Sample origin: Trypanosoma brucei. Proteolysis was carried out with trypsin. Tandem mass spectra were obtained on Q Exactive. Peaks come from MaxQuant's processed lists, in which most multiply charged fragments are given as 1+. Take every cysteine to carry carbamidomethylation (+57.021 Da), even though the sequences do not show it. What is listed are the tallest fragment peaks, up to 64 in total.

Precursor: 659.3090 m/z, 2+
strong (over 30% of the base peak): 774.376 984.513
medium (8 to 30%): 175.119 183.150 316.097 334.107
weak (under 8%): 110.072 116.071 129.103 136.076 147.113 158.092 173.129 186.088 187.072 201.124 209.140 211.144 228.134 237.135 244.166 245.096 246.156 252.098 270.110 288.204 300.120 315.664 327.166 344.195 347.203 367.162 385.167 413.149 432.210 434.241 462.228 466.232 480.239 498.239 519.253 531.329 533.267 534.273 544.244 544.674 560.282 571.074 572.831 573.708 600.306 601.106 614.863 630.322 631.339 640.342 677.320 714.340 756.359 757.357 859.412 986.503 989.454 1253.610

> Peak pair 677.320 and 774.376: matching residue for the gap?
For a gap of 97.056, the match is proline (P), with residue mass 97.053.

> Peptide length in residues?
13 residues in total.

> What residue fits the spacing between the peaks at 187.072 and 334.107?
Taking the difference yields 147.035, in agreement with methionine (M) with oxidation, residue mass 147.035.

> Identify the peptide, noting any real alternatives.
EGM(ox)PIPGTGGTER (99%)

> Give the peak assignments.
  158.092 y1-NH3
  175.119 y1
  183.150 internal PI-CO
  187.072 b2
  211.144 internal PI
  245.096 internal M(ox)P
  270.110 b3-CH4SO
  316.097 b3-H2O
  334.107 b3
  367.162 b4-CH4SO
  413.149 b4-H2O
  462.228 y4
  519.253 y5
  544.244 b5
  677.320 y7
  756.359 y8-H2O
  774.376 y8
  984.513 y10

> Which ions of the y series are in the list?
y1, y4, y5, y7, y8 and y10.

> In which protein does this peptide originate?
Chaperone protein DnaJ, putative (30J2.30, Q585V4), residues 308 to 320.

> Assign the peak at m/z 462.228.
For m/z 462.228, the assignment is y4: the last 4 residues (GTER), charge 1+.

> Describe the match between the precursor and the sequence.
The deviation from the calculated m/z of 659.3088 is +0.3 ppm.